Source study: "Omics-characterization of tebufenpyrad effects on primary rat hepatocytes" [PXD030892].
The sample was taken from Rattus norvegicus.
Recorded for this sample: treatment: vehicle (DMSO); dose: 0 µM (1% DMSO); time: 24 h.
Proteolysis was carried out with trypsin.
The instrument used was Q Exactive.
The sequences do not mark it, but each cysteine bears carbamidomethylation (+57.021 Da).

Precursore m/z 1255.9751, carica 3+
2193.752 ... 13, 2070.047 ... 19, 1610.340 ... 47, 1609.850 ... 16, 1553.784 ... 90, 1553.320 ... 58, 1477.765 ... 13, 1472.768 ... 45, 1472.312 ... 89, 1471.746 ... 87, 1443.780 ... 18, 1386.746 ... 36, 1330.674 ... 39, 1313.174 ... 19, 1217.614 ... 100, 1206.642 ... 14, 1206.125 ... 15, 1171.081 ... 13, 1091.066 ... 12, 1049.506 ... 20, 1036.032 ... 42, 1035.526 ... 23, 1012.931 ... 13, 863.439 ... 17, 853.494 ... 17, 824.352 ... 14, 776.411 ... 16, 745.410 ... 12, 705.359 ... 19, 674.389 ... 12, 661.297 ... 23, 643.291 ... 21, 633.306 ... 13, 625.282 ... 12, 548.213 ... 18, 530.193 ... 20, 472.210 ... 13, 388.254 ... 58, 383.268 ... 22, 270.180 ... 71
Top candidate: MGGSSGALYGLFLTAAAQPLKANTDLPAWSAAMDAGLK, 90%
Modified residues: none
Formula: C168H265N43O51S2
Theoretical neutral mass: 3764.8906 Da
Error: +3.4 ppm
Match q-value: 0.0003
Assignments:
m/z 388.254: y4
m/z 705.359: y7
m/z 776.411: y8
m/z 863.439: y9
m/z 1049.506: y10
m/z 1217.614: y12
m/z 1330.674: y13
m/z 2070.047: y20
m/z 1035.526: y20++
m/z 1206.125: y24++
m/z 1313.174: y26++
m/z 1386.746: y27++
m/z 1553.320: y30++
m/z 1609.850: y31++
m/z 548.213: b7
m/z 661.297: b8
m/z 824.352: b9
m/z 1091.066: y21-NH3++
m/z 530.193: b7-H2O
m/z 643.291: b8-H2O
m/z 633.306: a8
m/z 1036.032: y20++ 13C
m/z 1610.340: y31++ 13C